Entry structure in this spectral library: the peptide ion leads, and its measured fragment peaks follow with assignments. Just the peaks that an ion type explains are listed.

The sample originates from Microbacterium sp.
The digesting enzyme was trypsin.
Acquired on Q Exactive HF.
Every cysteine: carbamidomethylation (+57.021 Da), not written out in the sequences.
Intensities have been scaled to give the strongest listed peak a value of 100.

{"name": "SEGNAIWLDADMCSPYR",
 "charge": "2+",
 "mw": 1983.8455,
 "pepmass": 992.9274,
 "Mz": [158.092, 159.092, 172.072, 175.118, 186.086, 189.086, 217.081, 243.107, 371.120, 435.234, 441.173, 442.158, 459.183, 554.257, 572.266, 682.300, 813.331, 928.366, 999.403, 1000.404, 1114.422, 1227.514, 1228.516, 1413.590],
 "int": [9, 26, 14, 31, 10, 10, 37, 18, 11, 17, 41, 37, 61, 12, 14, 10, 51, 17, 31, 32, 54, 71, 93, 100],
 "ann": ["y1-NH3", "imm. W", "GN internal", "y1", "NA internal", "a2", "b2", "GNA internal", "b4-NH3", "y3", "b5-H2O", "b5-NH3", "b5", "b6-H2O", "b6", "y5", "y6", "y7", "y8", "y8 iso1", "y9", "y10", "y10 iso1", "y11"]}
Confidence: confident, 99%

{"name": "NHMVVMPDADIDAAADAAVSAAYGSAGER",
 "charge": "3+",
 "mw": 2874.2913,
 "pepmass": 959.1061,
 "Mz": [213.088, 235.084, 252.109, 258.109, 329.145, 344.153, 361.182, 383.150, 399.151, 415.186, 432.220, 482.219, 519.257, 576.279, 581.283, 627.265, 712.323, 739.338, 810.373, 881.406, 968.444, 995.459, 1067.515, 1110.476, 1138.547, 1209.579, 1324.612, 1395.640],
 "int": [8, 6, 10, 21, 17, 5, 8, 30, 29, 6, 5, 22, 7, 39, 43, 23, 54, 49, 45, 49, 100, 9, 43, 21, 26, 7, 23, 16],
 "ann": ["PD internal", "b2-NH3", "b2", "DAA internal", "DAAA internal", "y3-NH3", "y3", "b3", "PDAD internal", "y4-NH3", "y4", "b4", "y5", "y6", "b5", "PDADID internal", "b6", "y7", "y8", "y9", "y10", "b9", "y11", "b10", "y12", "y13", "y14", "y15"]}
Confidence: confident, 99%